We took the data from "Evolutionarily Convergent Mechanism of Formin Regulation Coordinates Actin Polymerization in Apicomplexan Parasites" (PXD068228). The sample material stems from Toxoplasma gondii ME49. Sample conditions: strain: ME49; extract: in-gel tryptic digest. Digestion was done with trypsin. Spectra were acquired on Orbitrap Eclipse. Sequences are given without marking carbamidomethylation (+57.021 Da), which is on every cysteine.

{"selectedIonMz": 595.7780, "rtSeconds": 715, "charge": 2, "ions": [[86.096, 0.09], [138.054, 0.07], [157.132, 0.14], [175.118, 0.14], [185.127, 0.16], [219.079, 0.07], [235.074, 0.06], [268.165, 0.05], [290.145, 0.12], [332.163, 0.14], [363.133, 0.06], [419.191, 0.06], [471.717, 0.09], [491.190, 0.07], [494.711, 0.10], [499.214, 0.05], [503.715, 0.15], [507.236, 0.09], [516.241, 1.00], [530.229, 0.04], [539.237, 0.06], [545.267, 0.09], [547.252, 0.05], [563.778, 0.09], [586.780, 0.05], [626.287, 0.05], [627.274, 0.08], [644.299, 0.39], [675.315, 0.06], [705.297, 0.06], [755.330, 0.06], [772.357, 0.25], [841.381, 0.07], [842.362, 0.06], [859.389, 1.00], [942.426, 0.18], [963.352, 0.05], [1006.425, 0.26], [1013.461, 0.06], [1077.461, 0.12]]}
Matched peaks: 175.118 [y(1)]; 290.145 [y(2)]; 516.241 [y(4)]; 644.299 [y(5)]; 859.389 [y(7)]; 1006.425 [y(8)]; 503.715 [y(8)++]; 1077.461 [y(9)]; 539.237 [y(9)++]; 185.127 [b(2)]; 332.163 [b(3)]; 419.191 [b(4)]; 547.252 [b(5)]; 675.315 [b(6)]; 772.357 [b(7)]; 499.214 [y(4)-NH3]; 626.287 [y(5)-H2O]; 627.274 [y(5)-NH3]; 841.381 [y(7)-H2O]; 842.362 [y(7)-NH3]; 942.426 [y(8)-CH4SO]; 471.717 [y(8)-CH4SO++]; 494.711 [y(8)-H2O++]; 1013.461 [y(9)-CH4SO]; 507.236 [y(9)-CH4SO++]; 268.165 [b(3)-CH4SO]; 530.229 [b(5)-NH3]; 755.330 [b(7)-NH3]; 157.132 [a(2)]; 563.778 [precursor-CH4SO++]; 219.079 [internal AM(ox)]; 235.074 [internal M(ox)S]; 363.133 [internal M(ox)SQ]; 491.190 [internal M(ox)SQQ]; 86.096 [Imm-L/I]
Peptide call: LAM(ox)SQQPEDR
ID confidence: 99%
Elemental formula: C47H79N15O19S; Explained intensity: 95%; Bond coverage: 9 of 9; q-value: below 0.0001; Source protein: Microtubule associated protein SPM2 (SPM2, S8GR18); Residues: 62-71; Organism: Toxoplasma gondii; Measured neutral mass: 1189.541 Da; Stretches of unproven order: none